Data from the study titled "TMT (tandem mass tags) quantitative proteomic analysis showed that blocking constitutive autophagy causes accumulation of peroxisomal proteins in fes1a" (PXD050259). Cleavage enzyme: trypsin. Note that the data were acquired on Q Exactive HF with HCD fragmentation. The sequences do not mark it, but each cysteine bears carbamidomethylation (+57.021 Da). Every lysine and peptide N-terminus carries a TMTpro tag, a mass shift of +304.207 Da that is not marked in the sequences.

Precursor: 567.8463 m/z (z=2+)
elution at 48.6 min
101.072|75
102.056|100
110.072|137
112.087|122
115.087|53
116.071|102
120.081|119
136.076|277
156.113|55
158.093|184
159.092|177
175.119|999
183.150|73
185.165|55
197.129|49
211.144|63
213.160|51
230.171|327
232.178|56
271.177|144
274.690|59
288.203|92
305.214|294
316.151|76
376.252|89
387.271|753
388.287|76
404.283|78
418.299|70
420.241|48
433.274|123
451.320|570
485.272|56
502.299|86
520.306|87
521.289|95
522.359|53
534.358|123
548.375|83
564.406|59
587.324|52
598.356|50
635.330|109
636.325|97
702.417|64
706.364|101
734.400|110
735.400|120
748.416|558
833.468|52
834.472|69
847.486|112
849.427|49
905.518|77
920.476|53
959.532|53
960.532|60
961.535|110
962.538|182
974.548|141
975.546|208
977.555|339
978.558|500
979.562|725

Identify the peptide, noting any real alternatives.
QSLDVLR
Certainty: confident, 99%

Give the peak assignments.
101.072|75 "Q immonium"
102.056|100 "?"
110.072|137 "?"
112.087|122 "R-NH3 immonium"
115.087|53 "?"
116.071|102 "?"
120.081|119 "?"
136.076|277 "?"
156.113|55 "?"
158.093|184 "y1-NH3"
159.092|177 "?"
175.119|999 "y1"
183.150|73 "?"
185.165|55 "?"
197.129|49 "?"
211.144|63 "?"
213.160|51 "?"
230.171|327 "?"
232.178|56 "?"
271.177|144 "y2-NH3"
274.690|59 "?"
288.203|92 "y2"
305.214|294 "tag ion"
316.151|76 "internal SLD"
376.252|89 "?"
387.271|753 "y3"
388.287|76 "?"
404.283|78 "?"
418.299|70 "?"
420.241|48 "?"
433.274|123 "b1"
451.320|570 "?"
485.272|56 "y4-NH3"
502.299|86 "y4"
520.306|87 "b2"
521.289|95 "?"
522.359|53 "?"
534.358|123 "?"
548.375|83 "?"
564.406|59 "?"
587.324|52 "?"
598.356|50 "y5-NH3"
635.330|109 "?"
636.325|97 "?"
702.417|64 "y6"
706.364|101 "?"
734.400|110 "?"
735.400|120 "?"
748.416|558 "b4"
833.468|52 "?"
834.472|69 "?"
847.486|112 "b5"
849.427|49 "?"
905.518|77 "?"
920.476|53 "?"
959.532|53 "?"
960.532|60 "?"
961.535|110 "?"
962.538|182 "?"
974.548|141 "?"
975.546|208 "?"
977.555|339 "?"
978.558|500 "?"
979.562|725 "?"